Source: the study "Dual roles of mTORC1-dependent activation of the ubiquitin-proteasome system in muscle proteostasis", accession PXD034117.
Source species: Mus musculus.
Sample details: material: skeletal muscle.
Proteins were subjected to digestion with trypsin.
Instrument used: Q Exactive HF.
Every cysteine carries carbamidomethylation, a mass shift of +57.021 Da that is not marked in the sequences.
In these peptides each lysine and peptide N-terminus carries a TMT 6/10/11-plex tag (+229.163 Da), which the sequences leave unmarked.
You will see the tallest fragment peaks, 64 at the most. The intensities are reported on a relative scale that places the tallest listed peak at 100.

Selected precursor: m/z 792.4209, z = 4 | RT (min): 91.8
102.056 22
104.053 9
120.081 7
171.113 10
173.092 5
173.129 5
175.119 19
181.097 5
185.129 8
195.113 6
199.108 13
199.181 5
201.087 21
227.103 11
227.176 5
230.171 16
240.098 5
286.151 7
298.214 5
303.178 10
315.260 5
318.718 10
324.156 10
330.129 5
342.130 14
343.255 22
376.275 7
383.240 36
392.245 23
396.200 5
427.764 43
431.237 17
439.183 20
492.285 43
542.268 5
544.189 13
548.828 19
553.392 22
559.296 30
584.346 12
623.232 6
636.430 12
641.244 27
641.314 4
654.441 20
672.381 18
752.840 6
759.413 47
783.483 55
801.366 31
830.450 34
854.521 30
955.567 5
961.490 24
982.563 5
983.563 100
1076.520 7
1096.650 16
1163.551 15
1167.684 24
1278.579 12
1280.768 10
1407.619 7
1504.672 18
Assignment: LPLTEAELALIATPPEDSDMASLQQQR
Confidence: 99%
Modified residues: only the fixed ones; Formula: C134[13C]4H229N34[15N]O47S; Mass error: +3.6 ppm; Matched intensity: 79%; Bond coverage: 23 of 26; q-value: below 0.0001; Protein: Perilipin-3 (Plin3, Q9DBG5); Position in protein: 208-234; Taxon: Mus musculus; Measured neutral mass: 3165.654 Da
Explained peaks:
102.056: immonium E
104.053: immonium M
171.113: int(TP-CO)
173.092: int(AT)
175.119: y1
181.097: int(TP-H2O)
185.129: int(LA)
195.113: int(PP)
199.108: int(TP)
199.181: int(LI-CO)
201.087: int(EA)
227.103: int(PE)
227.176: int(LI)
230.171: cleaved tag
286.151: y2-NH3
298.214: int(LAL)
303.178: y2
315.260: a1
324.156: int(PPE)
330.129: int(EAE)
342.130: int(PED)
343.255: b1
431.237: y3
439.183: int(PPED)
542.268: y4-NH3
544.189: int(PEDSD)
553.392: b3
559.296: y4
636.430: b4-H2O
641.244: int(PPEDSD)
641.314: int(PLTEAE)
654.441: b4
672.381: y5
752.840: y13++
759.413: y6
783.483: b5
801.366: y14++
830.450: y7
854.521: b6
955.567: a7
961.490: y8
983.563: b7
1076.520: y9
1096.650: b8
1163.551: y10
1167.684: b9
1278.579: y11
1280.768: b10
1407.619: y12
1504.672: y13